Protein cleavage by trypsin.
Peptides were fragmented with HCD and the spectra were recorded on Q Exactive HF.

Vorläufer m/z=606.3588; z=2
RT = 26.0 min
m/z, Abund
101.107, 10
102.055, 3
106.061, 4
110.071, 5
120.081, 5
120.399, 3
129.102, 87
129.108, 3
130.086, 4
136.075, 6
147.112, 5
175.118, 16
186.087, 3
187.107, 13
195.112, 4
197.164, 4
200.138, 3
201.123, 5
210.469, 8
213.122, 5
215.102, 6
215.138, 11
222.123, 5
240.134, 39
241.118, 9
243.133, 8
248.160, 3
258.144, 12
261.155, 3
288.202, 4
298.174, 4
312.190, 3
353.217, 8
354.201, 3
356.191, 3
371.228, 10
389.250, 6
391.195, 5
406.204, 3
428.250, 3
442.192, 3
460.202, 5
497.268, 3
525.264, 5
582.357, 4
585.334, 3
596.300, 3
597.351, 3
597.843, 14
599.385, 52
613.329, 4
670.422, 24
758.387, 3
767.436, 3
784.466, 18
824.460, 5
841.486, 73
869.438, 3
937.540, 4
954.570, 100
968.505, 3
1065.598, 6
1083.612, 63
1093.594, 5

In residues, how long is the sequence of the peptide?
11 residues.

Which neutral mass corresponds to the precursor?
The neutral mass is 1210.703 Da, from (m/z − 1.00728) × 2.

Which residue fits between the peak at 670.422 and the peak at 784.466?
With a residue mass of 114.043, asparagine (N) matches the gap of 114.044.

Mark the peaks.
y1 +R = 175.118, y2 +I = 288.202, y3 +T = 389.250, y5 +PL = 599.385, y6 +A = 670.422, y7 +N = 784.466, y8 +G = 841.486, y9 +L = 954.570, y10 +E = 1083.612, b2 +KE = 258.144, b3 +L = 371.228, b4 +G = 428.250, b6 +NA = 613.329, y5-NH3 = 582.357, y7-NH3 = 767.436, y8-NH3 = 824.460, y9-NH3 = 937.540, y10-H2O = 1065.598, b2-H2O = 240.134, b2-NH3 = 241.118, b3-H2O = 353.217, b3-NH3 = 354.201, b5-NH3 = 525.264, b6-NH3 = 596.300, a1 = 101.107, a6 = 585.334, parent-H2O²⁺ = 597.351, parent-NH3²⁺ = 597.843, internal NA = 186.087, internal LT = 215.138, internal EL = 243.133, internal PLT = 312.190, internal LGNA = 356.191, Imm-E = 102.055

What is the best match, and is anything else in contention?
KELGNAPLTIR
ID confidence: almost certain

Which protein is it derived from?
GPI-anchored protein pfl2 (LOC116288024, A0A6P8H562, Actinia tenebrosa), residues 238 to 248.

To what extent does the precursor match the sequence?
Error in ppm: -0.3 (calculated m/z 606.3590).

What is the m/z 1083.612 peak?
What appears at m/z 1083.612 is y10, namely the last 10 residues (ELGNAPLTIR), charge 1+.